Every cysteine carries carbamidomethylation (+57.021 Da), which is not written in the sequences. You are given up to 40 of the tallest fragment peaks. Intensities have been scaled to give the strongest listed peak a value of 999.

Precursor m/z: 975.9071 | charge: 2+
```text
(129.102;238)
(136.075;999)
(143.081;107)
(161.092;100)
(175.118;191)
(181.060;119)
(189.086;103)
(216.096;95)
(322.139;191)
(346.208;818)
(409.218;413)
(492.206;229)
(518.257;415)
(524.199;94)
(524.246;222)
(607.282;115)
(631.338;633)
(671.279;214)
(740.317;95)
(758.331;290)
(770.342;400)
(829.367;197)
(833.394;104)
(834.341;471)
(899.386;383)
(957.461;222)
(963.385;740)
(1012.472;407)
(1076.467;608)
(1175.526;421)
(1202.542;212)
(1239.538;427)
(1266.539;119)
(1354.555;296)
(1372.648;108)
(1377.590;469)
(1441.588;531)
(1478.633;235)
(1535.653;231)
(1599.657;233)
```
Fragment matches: 175.118 is y1; 409.218 is y3; 524.246 is y4; 671.279 is y5; 834.341 is y6; 963.385 is y7; 1076.467 is y8; 1239.538 is y9; 1354.555 is y10; 1441.588 is y11; 1599.657 is y13; 189.086 is b2; 607.282 is y5-64; 770.342 is y6-64; 899.386 is y7-64; 1012.472 is y8-64; 1175.526 is y9-64; 1377.590 is y11-64; 1478.633 is y12-64; 1535.653 is y13-64; 492.206 is b5-18; 161.092 is a2; 322.139 is int TYG; 136.075 is imm Y
Peptide: STYGTSDYLEYM[Oxidation]DSFR (confidence 99%)
Modified residues: oxidation on M12; Chemical formula: C85H119N19O32S; Calculated mass: 1949.7989 Da; Matched intensity: 69%; Bonds covered: 12 of 15; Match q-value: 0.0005; Residues whose order the peaks leave open: S1-T2, G4-T5, S14-F15

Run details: Conditions of this sample: organism: microbial mat metagenome (Epsilon- and Gammaproteobacteria); material: filamentous microbial biofilm; setting: shallow-water marine gas vent, about 3 m depth; extract: total protein, Laemmli buffer and urea, in-gel trypsin digest; method: label-free nanoLC-MS/MS, C18, Q Exactive HF, data-dependent acquisition. Proteins were proteolysed with trypsin.